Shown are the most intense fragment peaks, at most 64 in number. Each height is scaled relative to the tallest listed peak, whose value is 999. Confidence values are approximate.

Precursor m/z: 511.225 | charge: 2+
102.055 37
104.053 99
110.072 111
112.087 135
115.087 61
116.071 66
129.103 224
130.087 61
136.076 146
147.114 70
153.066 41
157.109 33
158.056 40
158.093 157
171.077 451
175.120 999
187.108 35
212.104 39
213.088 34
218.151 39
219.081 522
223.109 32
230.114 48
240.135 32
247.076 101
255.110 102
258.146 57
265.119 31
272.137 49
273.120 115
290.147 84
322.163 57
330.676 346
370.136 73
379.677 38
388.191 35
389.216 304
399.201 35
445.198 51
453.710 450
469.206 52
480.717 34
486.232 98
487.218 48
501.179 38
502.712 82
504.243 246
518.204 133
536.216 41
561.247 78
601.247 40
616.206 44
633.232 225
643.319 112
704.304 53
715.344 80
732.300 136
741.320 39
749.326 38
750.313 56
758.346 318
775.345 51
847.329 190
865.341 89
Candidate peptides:
- DMDRDVDR | 99%
Modifications: none; Calculated monoisotopic mass: 1020.4295 Da; Explained intensity: 68%; Bond coverage: 7 of 7; Species: Homo sapiens; Measured neutral mass: 1020.435 Da; Order taken from the database: none
Fragment matches:
* 175.120 = y1
* 219.081 = a2
* 453.710 = y7²⁺
* 330.676 = y5²⁺
* 758.346 = y6-NH3
* 389.216 = y3
* 504.243 = y4
* 633.232 = b5
* 847.329 = b7
* 158.093 = y1-NH3
* 732.300 = b6
* 112.087 = immonium R-NH3
* 518.204 = b4
* 273.120 = y2-NH3
* 643.319 = y5-NH3
* 247.076 = b2
* 104.053 = immonium M
* 486.232 = y4-H2O
* 290.147 = y2
* 502.712 = parent-NH3²⁺
* 322.163 = y5-NH3²⁺
* 704.304 = a6
* 445.198 = y7-NH3²⁺
* 272.137 = y2-H2O
* 487.218 = y4-NH3
* 616.206 = b5-NH3
* 501.179 = b4-NH3
* 379.677 = y6-NH3²⁺
* 388.191 = y6²⁺
* 157.109 = y1-H2O

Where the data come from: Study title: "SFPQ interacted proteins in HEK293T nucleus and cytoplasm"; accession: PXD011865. Species sampled: Homo sapiens. Cleaved with trypsin. How were the spectra acquired? On LTQ Orbitrap Elite, using HCD.